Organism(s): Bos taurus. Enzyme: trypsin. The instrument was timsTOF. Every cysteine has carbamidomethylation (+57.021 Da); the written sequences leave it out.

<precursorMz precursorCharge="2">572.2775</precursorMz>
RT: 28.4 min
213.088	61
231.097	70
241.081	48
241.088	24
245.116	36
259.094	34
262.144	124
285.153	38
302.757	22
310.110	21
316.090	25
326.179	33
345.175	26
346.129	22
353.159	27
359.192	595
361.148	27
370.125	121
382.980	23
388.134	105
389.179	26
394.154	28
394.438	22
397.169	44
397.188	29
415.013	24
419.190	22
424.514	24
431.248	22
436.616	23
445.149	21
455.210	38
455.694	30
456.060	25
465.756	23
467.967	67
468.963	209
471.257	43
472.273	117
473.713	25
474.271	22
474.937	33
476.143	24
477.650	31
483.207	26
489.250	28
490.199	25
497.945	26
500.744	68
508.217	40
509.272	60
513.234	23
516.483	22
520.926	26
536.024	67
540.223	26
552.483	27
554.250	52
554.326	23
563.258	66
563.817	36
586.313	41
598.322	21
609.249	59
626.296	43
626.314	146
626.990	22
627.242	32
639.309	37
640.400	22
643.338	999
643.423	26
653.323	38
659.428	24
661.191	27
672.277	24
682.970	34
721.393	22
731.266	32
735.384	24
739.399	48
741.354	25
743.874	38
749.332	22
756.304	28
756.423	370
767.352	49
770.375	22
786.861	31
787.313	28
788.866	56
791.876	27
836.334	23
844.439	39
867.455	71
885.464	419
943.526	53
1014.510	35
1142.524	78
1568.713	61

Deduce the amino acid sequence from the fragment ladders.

Precursor neutral mass is 1142.540 Da (m/z 572.2775, charge state 2+).

Reading from the C-terminal end, the y series starts at water plus a proton (19.018):
y2 262.144: +243.126 = a gap consistent with D + K, or R + S
y3 359.192: +97.048 = P
y4 472.273: +113.081 = L/I
y5 586.313: +114.040 = N
y6 643.338: +57.025 = G
y7 756.423: +113.085 = L/I
y8 885.464: +129.041 = E
y9 1014.510: +129.046 = E
From the last y ion to the intact peptide (MH+): 129.04 = E

b ions read from the N-terminal end; the starting point is a proton (1.007):
b2 259.094: +258.087 = maybe E + E
b3 388.134: +129.040 = E
b 672.277: +284.143 = a gap consistent with F + H, or Q + R

Sequence with mass gaps: EEELGNLP<243.126>. L = Leu or Ile.

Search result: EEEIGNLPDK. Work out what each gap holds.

243.126 Da is DK, whose residues add up to 243.122.
Peptide mass: 1142.546 Da (calculated).

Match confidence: confident
Fragment annotation: 262.144 y2 +DK, 359.192 y3 +P, 472.273 y4 +L, 586.313 y5 +N, 643.338 y6 +G, 756.423 y7 +I, 885.464 y8 +E, 1014.510 y9 +E, 259.094 b2 +EE, 388.134 b3 +E, 672.277 b6 +IGN, 245.116 y2-NH3, 285.153 y5-NH3++, 626.314 y6-NH3, 739.399 y7-NH3, 867.455 y8-H2O, 241.081 b2-H2O, 370.125 b3-H2O, 483.207 b4-H2O, 540.223 b5-H2O, 767.352 b7-H2O, 231.097 a2, 213.088 PD internal